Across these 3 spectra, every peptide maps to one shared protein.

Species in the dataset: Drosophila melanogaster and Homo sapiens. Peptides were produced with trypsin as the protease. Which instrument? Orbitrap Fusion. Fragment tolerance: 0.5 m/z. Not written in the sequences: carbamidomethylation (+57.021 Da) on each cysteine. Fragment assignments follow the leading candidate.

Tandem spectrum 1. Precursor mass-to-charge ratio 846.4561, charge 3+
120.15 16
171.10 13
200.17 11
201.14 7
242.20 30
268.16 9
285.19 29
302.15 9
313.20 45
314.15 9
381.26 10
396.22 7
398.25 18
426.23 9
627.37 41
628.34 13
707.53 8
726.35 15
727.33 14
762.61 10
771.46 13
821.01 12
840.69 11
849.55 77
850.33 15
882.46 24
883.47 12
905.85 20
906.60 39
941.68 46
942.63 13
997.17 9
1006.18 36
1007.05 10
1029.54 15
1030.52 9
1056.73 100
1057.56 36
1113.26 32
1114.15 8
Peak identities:
ion	m/z
y5	627.37
y6 +V	726.35
y8 +GV	882.46
y9 +F	1029.54
y12++ +CSH	707.53
y13++ +Q	771.46
y14++ +V	821.01
y15++ +G	849.55
y16++ +I	905.85
y17++ +A	941.68
y18++ +E	1006.18
y19++ +T	1056.73
y20++ +I	1113.26
b2 +LG	171.10
b3 +A	242.20
b4 +A	313.20
b5 +I	426.23
b18++	906.60
y18-H2O++	997.17
a4	285.19
a5	398.25
imm F	120.15
y5 iso1	628.34
y8 iso1	883.47
y9 iso1	1030.52
ID: LGAAITEAIGVQCSHFGVVPEILR
Assignment confidence: 0.99
Also possible: n/a

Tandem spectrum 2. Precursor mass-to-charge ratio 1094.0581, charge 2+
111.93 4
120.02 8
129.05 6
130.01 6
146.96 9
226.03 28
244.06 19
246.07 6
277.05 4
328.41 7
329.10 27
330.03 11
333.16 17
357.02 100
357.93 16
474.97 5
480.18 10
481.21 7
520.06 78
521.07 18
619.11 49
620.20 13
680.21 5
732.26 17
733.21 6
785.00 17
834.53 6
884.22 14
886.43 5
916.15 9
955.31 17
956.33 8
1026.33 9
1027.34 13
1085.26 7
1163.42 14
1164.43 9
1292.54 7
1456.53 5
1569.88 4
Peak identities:
ion	m/z
y1 +K	146.96
y2 +V	246.07
y3 +S	333.16
y4 +F	480.18
y6 +SL	680.21
y8 +GF	884.22
y9 +A	955.31
y10 +A	1026.33
y11 +H	1163.42
y12 +E	1292.54
y14++ +LY	785.00
y15++ +V	834.53
y16++ +Y	916.15
b2 +(+42.01)-SN	244.06
b3 +L	357.02
b4 +Y	520.06
b5 +V	619.11
b6 +L	732.26
y1-H2O	129.05
b2-H2O	226.03
a3	329.10
imm F	120.02
b3 iso1	357.93
b4 iso1	521.07
b5 iso1	620.20
b6 iso1	733.21
y9 iso1	956.33
y11 iso1	1164.43
ID: (+42.01)-SNLYVLYEHAAGFSLFSVK
Assignment confidence: 0.99
Also possible: n/a

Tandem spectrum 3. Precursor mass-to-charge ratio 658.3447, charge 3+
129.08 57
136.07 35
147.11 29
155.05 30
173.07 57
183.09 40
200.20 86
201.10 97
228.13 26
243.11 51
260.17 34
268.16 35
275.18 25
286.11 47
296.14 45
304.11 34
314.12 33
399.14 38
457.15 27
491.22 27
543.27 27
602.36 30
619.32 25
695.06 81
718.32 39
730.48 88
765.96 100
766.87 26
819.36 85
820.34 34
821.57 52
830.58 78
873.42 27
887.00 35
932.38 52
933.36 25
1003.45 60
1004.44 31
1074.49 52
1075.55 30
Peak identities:
ion	m/z
y1 +K	147.11
y2 +K	275.18
y4 +SE	491.22
y5 +Q	619.32
y6 +V	718.32
y7 +T	819.36
y8 +I	932.38
y9 +A	1003.45
y10 +A	1074.49
y11++ +E	602.36
y13++ +GQ	695.06
y14++ +A	730.48
y15++ +A	765.96
y16++ +E	830.58
y17++ +I	887.00
b2 +EA	201.10
b3 +I	314.12
a2	173.07
a3	286.11
y7 iso1	820.34
y8 iso1	933.36
y9 iso1	1004.44
y10 iso1	1075.55
ID: EAIEAAGQEAAITVQSEKK
Assignment confidence: 0.99
Also possible: n/a

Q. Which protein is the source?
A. Nucleolar protein 56 (Nop56, Q8IGT5, Drosophila melanogaster).

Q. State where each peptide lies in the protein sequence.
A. SNLYVLYEHAAGFSLFSVK (2-20), LGAAITEAIGVQCSHFGVVPEILR (101-124), EAIEAAGQEAAITVQSEKK (424-442).

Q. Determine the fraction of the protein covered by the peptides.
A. 62 of its 496 residues (12%).